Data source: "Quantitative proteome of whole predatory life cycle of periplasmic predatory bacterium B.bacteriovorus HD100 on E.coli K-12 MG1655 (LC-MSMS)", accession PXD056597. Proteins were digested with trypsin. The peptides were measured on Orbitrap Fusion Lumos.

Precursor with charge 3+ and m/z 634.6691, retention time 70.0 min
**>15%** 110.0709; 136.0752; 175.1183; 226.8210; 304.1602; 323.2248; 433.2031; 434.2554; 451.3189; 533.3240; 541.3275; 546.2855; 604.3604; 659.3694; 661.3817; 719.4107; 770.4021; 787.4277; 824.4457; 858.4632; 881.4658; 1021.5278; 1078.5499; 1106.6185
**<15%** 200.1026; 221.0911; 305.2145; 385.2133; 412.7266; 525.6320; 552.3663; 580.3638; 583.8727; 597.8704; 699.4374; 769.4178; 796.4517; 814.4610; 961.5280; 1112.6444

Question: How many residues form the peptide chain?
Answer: The peptide has 14 residues.

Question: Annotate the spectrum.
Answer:
immonium Y	136.08
y1+	175.12
internal AQ	200.10
internal GY	221.09
y2+	304.16
cleaved tag	305.21
y6-H2O++	385.21
y3+	433.20
b1+	434.26
b2+	533.32
y4+	546.29
b3+	604.36
y5+	659.37
b4+	661.38
y6-H2O+	769.42
y6-NH3+	770.40
y6+	787.43
a5+	796.45
b5+	824.45
y7+	858.46
b6+	881.47
y8+	1021.53
y9+	1078.55

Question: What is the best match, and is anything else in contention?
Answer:
1) (+304.21)-EVAGYGYAQIIEER [near certain]

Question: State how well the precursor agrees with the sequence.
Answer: The computed m/z is 634.6691; the error is therefore 0.0 ppm.

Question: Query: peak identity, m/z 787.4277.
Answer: Assignment for m/z 787.4277: y6+, i.e. the last 6 residues (QIIEER), charge 1+.

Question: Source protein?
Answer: ATP-dependent protease La (B9G79_08100, A0A1Z3N7V9), residues 67 to 80.

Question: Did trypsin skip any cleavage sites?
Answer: None.